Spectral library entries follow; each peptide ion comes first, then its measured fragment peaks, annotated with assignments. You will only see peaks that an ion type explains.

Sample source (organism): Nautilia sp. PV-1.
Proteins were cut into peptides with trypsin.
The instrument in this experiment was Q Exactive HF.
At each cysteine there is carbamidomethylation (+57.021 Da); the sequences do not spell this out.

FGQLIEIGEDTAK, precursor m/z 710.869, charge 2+
101.071 27 Q immonium
120.081 64 F immonium
129.102 9 y1-H2O
147.113 9 y1
177.101 5 a2
186.087 8 internal GQ
187.072 7 internal GE
201.123 9 y2-NH3
205.097 19 b2
218.150 6 y2
242.150 6 internal QL
243.134 5 internal IE
299.171 8 internal GQL
333.155 100 b3
416.215 5 y4-H2O
418.245 24 a4
434.224 18 y4
446.240 27 b4
599.820 7 y11-H2O²⁺
620.287 62 y6
733.371 52 y7
844.404 26 y8-H2O
862.415 99 y8
975.500 83 y9
1088.582 40 y10
Match confidence: firm, 99%

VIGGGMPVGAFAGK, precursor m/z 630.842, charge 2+
120.081 2 F immonium
129.102 5 y1-H2O
130.086 1 y1-NH3
147.113 3 y1
169.134 4 internal PV-CO
171.112 1 internal IG
172.072 4 internal GGG
185.165 100 a2
186.124 1 y2-H2O
197.128 1 internal PV
204.134 6 y2
213.160 24 b2
254.149 2 internal PVG
257.161 1 y3-H2O
270.181 5 b3
275.172 7 y3
276.134 1 internal GAF
285.155 2 internal IGGG
303.112 9 internal GGGM
325.187 5 y7²⁺
347.172 2 internal GAFA
373.713 8 y8²⁺
422.239 18 y4
472.253 6 internal PVGAF
493.277 6 y5
543.291 5 internal PVGAFA
550.298 23 y6
649.366 4 y7
746.419 82 y8
877.458 4 y9
934.481 7 y10
991.504 10 y11
1048.523 85 y12
1161.600 4 y13
Match confidence: firm, 99%